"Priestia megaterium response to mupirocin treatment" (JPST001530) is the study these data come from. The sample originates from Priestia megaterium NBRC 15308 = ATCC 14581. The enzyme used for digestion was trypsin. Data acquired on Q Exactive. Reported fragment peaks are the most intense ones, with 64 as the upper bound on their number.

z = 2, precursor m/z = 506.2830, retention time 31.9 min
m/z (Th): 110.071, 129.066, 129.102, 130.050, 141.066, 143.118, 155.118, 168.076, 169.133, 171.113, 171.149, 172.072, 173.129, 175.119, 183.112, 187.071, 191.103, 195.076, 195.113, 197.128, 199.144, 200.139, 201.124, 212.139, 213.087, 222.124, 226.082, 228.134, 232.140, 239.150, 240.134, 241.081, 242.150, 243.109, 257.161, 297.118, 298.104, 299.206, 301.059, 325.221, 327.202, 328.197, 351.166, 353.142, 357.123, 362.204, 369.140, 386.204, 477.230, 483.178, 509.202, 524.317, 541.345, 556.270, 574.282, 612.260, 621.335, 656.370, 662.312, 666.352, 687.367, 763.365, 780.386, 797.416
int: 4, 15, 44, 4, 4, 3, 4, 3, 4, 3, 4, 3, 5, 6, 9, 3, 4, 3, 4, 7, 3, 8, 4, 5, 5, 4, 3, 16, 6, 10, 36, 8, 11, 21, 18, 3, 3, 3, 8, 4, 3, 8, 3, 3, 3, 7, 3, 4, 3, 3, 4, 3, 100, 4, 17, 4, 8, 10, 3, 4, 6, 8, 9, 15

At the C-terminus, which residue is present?
Arginine [R].

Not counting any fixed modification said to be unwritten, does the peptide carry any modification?
None.

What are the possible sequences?
* AGNIDPVIGR, very high, 99%

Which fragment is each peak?
ion	m/z
b2	129.066
y1	175.119
b3-NH3	226.082
y2	232.140
b3	243.109
y3-NH3	328.197
y5-NH3	524.317
y5	541.345
y6	656.370

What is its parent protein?
Chaperone protein ClpB (clpB, A0A0B6AXN6), residues 179 to 188.

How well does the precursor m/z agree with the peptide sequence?
Theory gives m/z 506.2827; the error is then +0.5 ppm.